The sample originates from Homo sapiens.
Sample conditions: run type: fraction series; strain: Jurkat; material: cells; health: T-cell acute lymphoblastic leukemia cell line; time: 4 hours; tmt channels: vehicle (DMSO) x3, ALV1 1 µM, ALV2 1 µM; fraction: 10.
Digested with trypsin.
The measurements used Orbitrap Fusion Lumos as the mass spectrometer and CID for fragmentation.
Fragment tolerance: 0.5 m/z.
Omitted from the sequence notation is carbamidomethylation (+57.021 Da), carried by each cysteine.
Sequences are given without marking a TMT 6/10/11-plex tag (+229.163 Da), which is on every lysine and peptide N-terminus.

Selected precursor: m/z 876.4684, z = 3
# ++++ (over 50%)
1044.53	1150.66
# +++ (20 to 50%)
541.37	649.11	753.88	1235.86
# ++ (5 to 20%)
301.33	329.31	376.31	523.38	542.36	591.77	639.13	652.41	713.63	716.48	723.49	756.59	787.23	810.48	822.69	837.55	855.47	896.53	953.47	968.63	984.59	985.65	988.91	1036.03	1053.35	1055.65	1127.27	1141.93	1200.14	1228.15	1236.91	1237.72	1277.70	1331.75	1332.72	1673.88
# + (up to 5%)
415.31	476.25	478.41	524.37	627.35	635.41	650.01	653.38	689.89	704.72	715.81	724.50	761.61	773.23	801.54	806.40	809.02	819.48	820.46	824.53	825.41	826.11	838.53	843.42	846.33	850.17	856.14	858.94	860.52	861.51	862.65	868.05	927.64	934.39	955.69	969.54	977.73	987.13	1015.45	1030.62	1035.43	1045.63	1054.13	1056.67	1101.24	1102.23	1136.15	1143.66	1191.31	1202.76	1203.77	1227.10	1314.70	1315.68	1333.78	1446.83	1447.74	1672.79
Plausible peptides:
1. VPDGKPEN[Deamidated]EFAFNAEFK [98%]
Calculated monoisotopic mass: 2626.3888 Da
Precursor error: -2.0 ppm
Backbone bonds with an ion: 13 of 16
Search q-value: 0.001
Annotated peaks: 301.33 = a1; 329.31 = b1; 376.31 = y1; 523.38 = y2; 524.37 = y2 M+1; 541.37 = b3; 542.36 = b3 M+1; 635.41 = y3-NH3; 649.11 = b8 2+; 652.41 = y3; 653.38 = y3 M+1; 713.63 = b9 2+; 723.49 = y4; 787.23 = b10 2+; 819.48 = y5-H2O; 822.69 = b11 2+; 837.55 = y5; 838.53 = y5 M+1; 953.47 = b13 2+; 955.69 = b5; 984.59 = y6; 985.65 = y6 M+1; 988.91 = b14 2+; 1053.35 = b15 2+; 1055.65 = y7; 1056.67 = y7 M+1; 1202.76 = y8; 1331.75 = y9; 1446.83 = y10; 1447.74 = y10 M+1; 1672.79 = y12